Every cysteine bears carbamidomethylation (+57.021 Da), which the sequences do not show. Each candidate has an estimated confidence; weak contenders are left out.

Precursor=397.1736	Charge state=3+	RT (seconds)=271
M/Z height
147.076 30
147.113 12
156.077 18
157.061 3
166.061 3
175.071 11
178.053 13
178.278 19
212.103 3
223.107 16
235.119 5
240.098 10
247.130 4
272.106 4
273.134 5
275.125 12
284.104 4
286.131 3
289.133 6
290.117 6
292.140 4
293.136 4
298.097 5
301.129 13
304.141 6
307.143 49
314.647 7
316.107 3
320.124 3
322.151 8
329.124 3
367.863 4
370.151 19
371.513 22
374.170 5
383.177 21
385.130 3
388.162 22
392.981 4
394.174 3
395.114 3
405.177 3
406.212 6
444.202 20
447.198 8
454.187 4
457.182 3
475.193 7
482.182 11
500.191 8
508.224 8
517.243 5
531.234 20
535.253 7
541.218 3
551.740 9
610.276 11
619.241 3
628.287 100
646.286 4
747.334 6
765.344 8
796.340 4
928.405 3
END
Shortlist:
- SSSYHPSHCK | 0.99
Mods: only the fixed ones | Elemental formula: C49H72N16O17S | Precursor mass error: +0.6 ppm | Share of listed intensity explained: 67% | Species: Homo sapiens
Peak assignments: 147.11 = y1+ +K, 307.14 = y2+ +C, 444.20 = y3+ +H, 531.23 = y4+ +S, 628.29 = y5+ +P, 314.65 = y5++, 765.34 = y6+ +H, 383.18 = y6++, 928.41 = y7+ +Y, 508.22 = y8++ +S, 551.74 = y9++ +S, 175.07 = b2+ +SS, 289.13 = y2-H2O+, 290.12 = y2-NH3+, 610.28 = y5-H2O+, 747.33 = y6-H2O+, 374.17 = y6-H2O++, 157.06 = b2-H2O+, 147.08 = a2+, 235.12 = int(HP), 273.13 = int(YH-CO), 298.10 = int(HC), 301.13 = int(YH), 304.14 = int(HPS-H2O), 322.15 = int(HPS), 370.15 = int(SYH-H2O), 385.13 = int(SHC), 388.16 = int(SYH), 475.19 = int(SSYH), 482.18 = int(PSHC)

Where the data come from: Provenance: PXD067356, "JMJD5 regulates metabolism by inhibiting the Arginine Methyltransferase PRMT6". Species in the dataset: Homo sapiens and Mus musculus. Peptides were produced with trypsin as the protease. Spectra were acquired by HCD fragmentation; the instrument was Orbitrap Fusion Lumos.